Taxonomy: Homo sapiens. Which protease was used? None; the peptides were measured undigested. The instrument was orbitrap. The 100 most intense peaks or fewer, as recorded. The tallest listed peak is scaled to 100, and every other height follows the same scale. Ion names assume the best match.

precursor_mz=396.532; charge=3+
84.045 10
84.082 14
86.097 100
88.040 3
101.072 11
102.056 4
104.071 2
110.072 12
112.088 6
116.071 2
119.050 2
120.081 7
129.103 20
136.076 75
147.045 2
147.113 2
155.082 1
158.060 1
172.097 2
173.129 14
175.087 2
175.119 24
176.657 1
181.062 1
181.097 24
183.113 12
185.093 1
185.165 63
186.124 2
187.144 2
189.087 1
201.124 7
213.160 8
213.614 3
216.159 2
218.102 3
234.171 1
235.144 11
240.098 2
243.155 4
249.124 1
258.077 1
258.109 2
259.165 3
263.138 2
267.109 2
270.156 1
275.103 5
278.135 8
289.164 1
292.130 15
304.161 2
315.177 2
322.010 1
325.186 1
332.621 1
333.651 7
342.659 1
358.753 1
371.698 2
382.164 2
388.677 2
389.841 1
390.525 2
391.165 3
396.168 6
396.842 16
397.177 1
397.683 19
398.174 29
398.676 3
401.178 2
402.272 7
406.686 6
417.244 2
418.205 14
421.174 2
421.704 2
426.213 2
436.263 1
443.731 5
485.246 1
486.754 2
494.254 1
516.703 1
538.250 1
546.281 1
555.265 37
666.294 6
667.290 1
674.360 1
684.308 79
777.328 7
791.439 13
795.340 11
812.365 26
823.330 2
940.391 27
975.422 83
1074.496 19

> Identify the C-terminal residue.
Arginine (R)

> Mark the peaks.
immonium E-H2O = 84.05, immonium L/I = 86.10, immonium Q = 101.07, immonium E = 102.06, immonium H = 110.07, immonium R-NH3 = 112.09, immonium Y = 136.08, y1 = 175.12, a2 = 185.17, b2 = 213.16, VY-CO internal = 235.14, QE-H2O internal = 240.10, QE internal = 258.11, VY internal = 263.14, EH internal = 267.11, y4++ = 278.14, YQ internal = 292.13, y2 = 304.16, y5-H2O++ = 333.65, y5++ = 342.66, parent-H2O+++ = 390.53, y6-NH3++ = 398.17, y6-NH3++ iso1 = 398.68, y3-NH3 = 401.18, y6++ = 406.69, y3 = 418.21, YQE internal = 421.17, y4 = 555.27, y5-H2O = 666.29, y5 = 684.31, y6-NH3 = 795.34, y6 = 812.37, y7 = 975.42, y8 = 1074.50

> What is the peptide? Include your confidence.
#1 LVYQEHNER	99%

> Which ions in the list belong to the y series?
y1, y2, y3, y4, y5, y6, y7 and y8.

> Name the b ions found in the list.
b2.